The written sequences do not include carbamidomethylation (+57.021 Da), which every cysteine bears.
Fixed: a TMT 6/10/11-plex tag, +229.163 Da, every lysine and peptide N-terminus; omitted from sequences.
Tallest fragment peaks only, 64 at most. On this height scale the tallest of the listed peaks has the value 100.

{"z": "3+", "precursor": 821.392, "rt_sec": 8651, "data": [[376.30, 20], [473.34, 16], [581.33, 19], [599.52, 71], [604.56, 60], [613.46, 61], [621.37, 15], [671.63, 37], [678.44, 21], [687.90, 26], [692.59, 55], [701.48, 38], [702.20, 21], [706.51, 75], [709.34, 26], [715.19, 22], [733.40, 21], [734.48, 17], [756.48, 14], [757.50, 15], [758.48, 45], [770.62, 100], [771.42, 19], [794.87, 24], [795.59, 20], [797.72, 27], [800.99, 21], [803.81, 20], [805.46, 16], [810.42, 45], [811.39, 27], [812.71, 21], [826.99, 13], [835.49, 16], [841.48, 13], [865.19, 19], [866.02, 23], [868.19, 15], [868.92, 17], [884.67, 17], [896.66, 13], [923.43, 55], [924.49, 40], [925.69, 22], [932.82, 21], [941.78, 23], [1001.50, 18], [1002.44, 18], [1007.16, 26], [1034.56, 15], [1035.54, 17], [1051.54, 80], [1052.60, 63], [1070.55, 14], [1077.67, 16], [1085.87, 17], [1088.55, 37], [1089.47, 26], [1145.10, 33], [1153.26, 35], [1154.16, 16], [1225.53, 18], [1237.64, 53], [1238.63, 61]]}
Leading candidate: EYVGYCSHWQLTQMFQR (confidence 99%)
Elemental formula: C108[13C]4H161N28[15N]O30S2
Explained intensity: 43%
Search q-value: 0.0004
Protein match: Mitochondrial chaperone BCS1 (BCS1L, Q9Y276)
Location: 351-367
Residues whose order the peaks leave open: E1-V3, F15-R17
Explained peaks:
* 770.62 = b10^2
* 1051.54 = y8
* 706.51 = b9^2
* 613.46 = b8^2
* 923.43 = y7
* 1237.64 = y9
* 810.42 = y6
* 924.49 = y7 13C
* 1088.55 = b7
* 709.34 = y5
* 1089.47 = b7 13C
* 687.90 = y10^2
* 1007.16 = b14^2
* 941.78 = b13^2
* 678.44 = b4
* 581.33 = y4
* 1225.53 = b8
* 1001.50 = b6
* 621.37 = b3
* 1034.56 = y8-NH3
* 1070.55 = b7-H2O
* 841.48 = b5
* 826.99 = b11^2

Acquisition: Organism(s): Homo sapiens. Recorded for this sample: run type: fraction series; strain: Jurkat; material: cells; health: T-cell acute lymphoblastic leukemia cell line; time: 4 hours; tmt channels: vehicle (DMSO) x3, ALV1 1 µM, ALV2 1 µM; fraction: 8. The proteins had been digested by trypsin. The measurements used Orbitrap Fusion Lumos as the mass spectrometer and CID for fragmentation. Fragment m/z values are accurate only to about 0.5.